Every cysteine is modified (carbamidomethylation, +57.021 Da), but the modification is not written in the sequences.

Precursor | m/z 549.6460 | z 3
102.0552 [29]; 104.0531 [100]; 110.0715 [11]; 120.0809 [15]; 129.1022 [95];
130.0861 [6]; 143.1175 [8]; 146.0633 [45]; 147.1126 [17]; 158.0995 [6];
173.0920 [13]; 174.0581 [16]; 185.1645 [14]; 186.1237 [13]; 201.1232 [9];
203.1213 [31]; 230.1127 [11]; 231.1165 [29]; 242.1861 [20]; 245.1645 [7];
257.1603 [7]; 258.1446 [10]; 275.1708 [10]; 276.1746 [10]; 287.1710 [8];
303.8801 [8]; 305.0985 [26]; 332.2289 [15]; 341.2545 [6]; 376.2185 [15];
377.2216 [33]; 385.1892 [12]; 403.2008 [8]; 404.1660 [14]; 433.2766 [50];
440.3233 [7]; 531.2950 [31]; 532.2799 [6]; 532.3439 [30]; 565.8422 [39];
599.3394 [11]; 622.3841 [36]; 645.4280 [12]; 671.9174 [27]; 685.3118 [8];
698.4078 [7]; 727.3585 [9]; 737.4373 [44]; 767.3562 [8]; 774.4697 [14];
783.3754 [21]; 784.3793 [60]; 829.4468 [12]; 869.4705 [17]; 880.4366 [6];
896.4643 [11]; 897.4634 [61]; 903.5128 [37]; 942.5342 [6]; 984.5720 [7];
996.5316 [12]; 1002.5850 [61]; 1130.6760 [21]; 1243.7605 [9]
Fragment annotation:
immonium E	102.0552
immonium M	104.0531
y(1)-H2O	129.1022
y(1)-NH3	130.0861
a(1)	146.0633
y(1)	147.1126
b(1)	174.0581
int. GK	186.1237
int. VT	201.1232
int. MV-CO	203.1213
int. MV	231.1165
int. LK	242.1861
int. VTG	258.1446
int. TGK	287.1710
b(2)	305.0985
y(3)	332.2289
int. VLK	341.2545
b(3)	404.1660
y(4)	433.2766
int. VLKV	440.3233
y(5)	532.3439
y(10)(2+)	565.8422
y(11)(2+)	622.3841
y(6)	645.4280
y(12)(2+)	671.9174
y(13)(2+)	737.4373
y(7)	774.4697
y(8)	903.5128
y(9)-H2O	984.5720
y(9)	1002.5850
y(10)	1130.6760
y(11)	1243.7605
Match: [Acetyl]-MMVLKVEELVTGKK
Conf.: 0.99
Other possibilities: none close
Modifications: acetylation on the N-terminus
Monoisotopic mass: 1645.9147 Da
Intensity explained: 65%
Bonds covered: 12 of 13
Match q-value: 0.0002
Protein match: Ankyrin repeat domain-containing protein 1 (ANKRD1, Q15327)
Residues whose order the peaks leave open: G12-K13

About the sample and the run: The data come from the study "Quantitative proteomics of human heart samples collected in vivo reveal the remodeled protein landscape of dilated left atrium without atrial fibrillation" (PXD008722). Organism(s): Homo sapiens. Sample conditions: material: right atrium biopsy; clinical group: mitral valve regurgitation; fraction: 6. Digestion protease: trypsin. Acquisition details: instrument Q Exactive, fragmentation HCD.